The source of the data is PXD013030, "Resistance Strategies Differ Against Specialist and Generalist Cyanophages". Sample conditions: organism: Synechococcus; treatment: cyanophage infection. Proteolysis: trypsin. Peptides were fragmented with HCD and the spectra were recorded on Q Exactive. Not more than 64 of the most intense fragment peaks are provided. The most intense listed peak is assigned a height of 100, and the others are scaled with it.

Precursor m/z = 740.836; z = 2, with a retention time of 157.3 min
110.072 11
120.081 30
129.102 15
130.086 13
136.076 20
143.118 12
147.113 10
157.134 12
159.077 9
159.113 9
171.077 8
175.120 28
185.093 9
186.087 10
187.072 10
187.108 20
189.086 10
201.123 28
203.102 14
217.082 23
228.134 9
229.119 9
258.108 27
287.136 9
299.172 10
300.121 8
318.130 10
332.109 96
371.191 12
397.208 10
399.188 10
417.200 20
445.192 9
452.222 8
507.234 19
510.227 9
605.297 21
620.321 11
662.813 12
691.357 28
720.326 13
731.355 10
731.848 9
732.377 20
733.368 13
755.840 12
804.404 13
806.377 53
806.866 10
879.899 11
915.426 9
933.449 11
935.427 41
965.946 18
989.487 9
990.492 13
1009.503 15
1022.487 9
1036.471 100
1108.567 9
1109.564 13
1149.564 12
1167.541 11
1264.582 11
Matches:
  TDDITEDALNSMR [0.99]
Chemical formula: C58H97N17O26S | Peptide ends: one end was not made by the enzyme | Order taken from the database: T1-D2, N10-M12
Assigned peaks: 159.077 [int. DA-CO], 175.120 [y1], 187.072 [int. DA], 189.086 [a2], 201.123 [int. DI-CO], 217.082 [b2], 228.134 [int. LN], 229.119 [int. DI], 299.172 [int. ALN], 332.109 [b3], 417.200 [a4], 445.192 [b4], 507.234 [y4], 510.227 [y9-NH3^2], 620.321 [y5], 691.357 [y6], 806.377 [y7], 935.427 [y8], 1036.471 [y9], 1149.564 [y10], 1264.582 [y11]